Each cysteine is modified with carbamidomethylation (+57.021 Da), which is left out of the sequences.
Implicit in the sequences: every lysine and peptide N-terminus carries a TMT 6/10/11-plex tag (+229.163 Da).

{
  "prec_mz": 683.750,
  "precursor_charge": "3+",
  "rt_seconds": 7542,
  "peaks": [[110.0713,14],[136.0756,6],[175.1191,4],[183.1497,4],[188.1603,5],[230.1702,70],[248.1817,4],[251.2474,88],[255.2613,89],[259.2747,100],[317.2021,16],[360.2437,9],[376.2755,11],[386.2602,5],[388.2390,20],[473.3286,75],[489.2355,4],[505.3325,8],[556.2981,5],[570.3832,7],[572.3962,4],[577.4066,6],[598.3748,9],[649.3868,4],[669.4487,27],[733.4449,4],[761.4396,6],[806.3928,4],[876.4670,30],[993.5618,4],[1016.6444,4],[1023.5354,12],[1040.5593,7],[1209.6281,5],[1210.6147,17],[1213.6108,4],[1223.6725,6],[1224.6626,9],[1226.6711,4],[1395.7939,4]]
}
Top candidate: SAPIYDFKPVPK
Certainty: 0.99
PTMs: only the fixed ones; Chemical formula: C90[13C]12H160N17[15N]3O23; Monoisotopic mass: 2048.2279 Da; From protein: Uncharacterized protein (MGAL_10B023831, A0A8B6CQP4); Location: 128-139
Ions assigned: immonium Y (136.0756), intact tag (230.1702), b1+ (317.2021), a2+ (360.2437), y1+ (376.2755), b2+ (388.2390), y2+ (473.3286), int. PIYD (489.2355), a4+ (570.3832), y3+ (572.3962), b4+ (598.3748), y4+ (669.4487), a5+ (733.4449), b5+ (761.4396), b6+ (876.4670), int. PIYDFK (993.5618), b7+ (1023.5354)

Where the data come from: The sample was prepared from Mytilus galloprovincialis. Conditions of this sample: run type: fraction series; material: gills; mixed conditions: control, solvent control (acetone) and TDCPP 10 µg/L at 7 and 28 days; extract: high pH reversed-phase peptide fraction; fraction: fraction 7. Cleavage enzyme: trypsin. The peptides were measured on LTQ Orbitrap Elite.